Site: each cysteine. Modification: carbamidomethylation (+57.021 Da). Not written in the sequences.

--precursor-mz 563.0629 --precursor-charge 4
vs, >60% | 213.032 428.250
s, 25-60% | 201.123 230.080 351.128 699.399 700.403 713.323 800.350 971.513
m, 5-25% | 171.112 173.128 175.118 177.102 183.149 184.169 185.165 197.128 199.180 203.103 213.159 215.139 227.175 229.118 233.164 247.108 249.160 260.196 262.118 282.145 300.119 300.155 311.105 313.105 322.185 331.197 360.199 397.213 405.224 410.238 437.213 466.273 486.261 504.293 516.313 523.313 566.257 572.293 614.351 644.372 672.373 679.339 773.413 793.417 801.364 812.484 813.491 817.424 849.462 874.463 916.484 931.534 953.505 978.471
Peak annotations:
  331.197 y3 +PSK
  428.250 y4 +P
  931.534 y9
  466.273 y9(2+)
  672.373 y13(2+)
  793.417 b7
  397.213 b7(2+)
  410.238 y4-18
Top hit: VKLEGHELPSDLPGHLVPPSK, fairly confident, 90%
Mods: none; Elemental formula: C102H165N27O30; Calculated monoisotopic mass: 2248.2216 Da; Precursor mass error: +0.4 ppm; Intensity explained: 14%; Protein: EH domain-containing protein 3 isoform X1 (ehd3, A0AB32TCE9); Observed mass: 2248.222 Da
Probably mixed in: IGAADYQPTEQDILR (3+, m/z 563.95): b2 171.112, y1 175.118, y4 516.313, y5 644.372, y6 773.413, y7 874.463, y8 971.513

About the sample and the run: The sample was sourced from Danio rerio. Conditions of this sample: material: whole brain homogenate. Digestion protease: trypsin. MS/MS acquired on Q Exactive.